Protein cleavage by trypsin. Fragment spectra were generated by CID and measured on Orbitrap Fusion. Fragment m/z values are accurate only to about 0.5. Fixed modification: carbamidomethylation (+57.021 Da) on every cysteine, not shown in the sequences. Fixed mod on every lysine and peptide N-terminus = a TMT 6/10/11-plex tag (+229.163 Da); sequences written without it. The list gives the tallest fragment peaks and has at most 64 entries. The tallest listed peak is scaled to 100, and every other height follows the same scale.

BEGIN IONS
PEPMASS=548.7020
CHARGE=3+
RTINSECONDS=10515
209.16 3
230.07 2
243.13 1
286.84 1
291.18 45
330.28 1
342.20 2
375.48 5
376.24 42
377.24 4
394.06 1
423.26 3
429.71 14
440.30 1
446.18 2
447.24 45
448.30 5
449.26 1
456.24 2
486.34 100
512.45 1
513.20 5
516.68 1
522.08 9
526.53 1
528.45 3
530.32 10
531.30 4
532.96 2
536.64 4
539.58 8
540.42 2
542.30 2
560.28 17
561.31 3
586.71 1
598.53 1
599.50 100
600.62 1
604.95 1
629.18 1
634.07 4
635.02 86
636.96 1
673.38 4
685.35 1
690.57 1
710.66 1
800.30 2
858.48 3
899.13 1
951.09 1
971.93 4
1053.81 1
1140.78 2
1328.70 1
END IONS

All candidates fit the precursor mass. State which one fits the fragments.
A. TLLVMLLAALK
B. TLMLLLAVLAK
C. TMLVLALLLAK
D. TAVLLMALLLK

Option C, TMLVLALLLAK.

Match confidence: 90%
Interpreted peaks:
  376.24 y1 +K
  447.24 y2 +A
  560.28 y3 +L
  673.38 y4 +L
  858.48 b6
  599.50 b9^2 +LLL
  635.02 b10^2 +A
  429.71 b6^2 or y6^2
  486.34 b7^2 or y7^2
  377.24 y1+i
  448.30 y2+i
  561.31 y3+i